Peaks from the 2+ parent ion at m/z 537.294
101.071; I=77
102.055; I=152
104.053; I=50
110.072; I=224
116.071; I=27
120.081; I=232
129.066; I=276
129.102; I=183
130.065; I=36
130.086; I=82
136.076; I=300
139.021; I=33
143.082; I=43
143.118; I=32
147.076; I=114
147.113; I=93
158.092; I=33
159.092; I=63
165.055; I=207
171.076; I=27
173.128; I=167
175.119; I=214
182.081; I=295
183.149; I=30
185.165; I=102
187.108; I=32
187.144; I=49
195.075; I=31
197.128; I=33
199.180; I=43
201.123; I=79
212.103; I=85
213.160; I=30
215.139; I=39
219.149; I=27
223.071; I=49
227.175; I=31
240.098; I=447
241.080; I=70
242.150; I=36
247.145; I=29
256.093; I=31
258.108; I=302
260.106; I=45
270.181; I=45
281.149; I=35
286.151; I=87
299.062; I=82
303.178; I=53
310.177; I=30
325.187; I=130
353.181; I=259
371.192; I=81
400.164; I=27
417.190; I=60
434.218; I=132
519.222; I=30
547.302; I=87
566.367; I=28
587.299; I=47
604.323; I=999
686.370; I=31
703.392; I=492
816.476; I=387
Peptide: EQLVGLMQR
Reliability: 99%
Modifications: none
Chemical formula: C45H80N14O14S
Explained intensity: 56%
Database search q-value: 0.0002
From protein: RNA helicase (l(2)37Cb, Q9VIZ3)
Location: 769-777
Taxon: Drosophila melanogaster
Precursor neutral mass: 1072.573 Da
Matched peaks:
- imm(Q), 101.07
- a1+, 102.06
- imm(M), 104.05
- y1-NH3+, 158.09
- y1+, 175.12
- int. LV-CO, 185.17
- int. LV, 213.16
- b2-H2O+, 240.10
- b2-NH3+, 241.08
- int. QL, 242.15
- b2+, 258.11
- int. MQ, 260.11
- int. LVG, 270.18
- y2-NH3+, 286.15
- y2+, 303.18
- b3-H2O+, 353.18
- b3+, 371.19
- y3-NH3+, 417.19
- y3+, 434.22
- y4+, 547.30
- y5-NH3+, 587.30
- y5+, 604.32
- y6-NH3+, 686.37
- y6+, 703.39
- y7+, 816.48

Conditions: Sampled organism(s): Drosophila melanogaster. Peptides were generated by digestion with trypsin. Fragmentation: HCD; instrument: Q Exactive.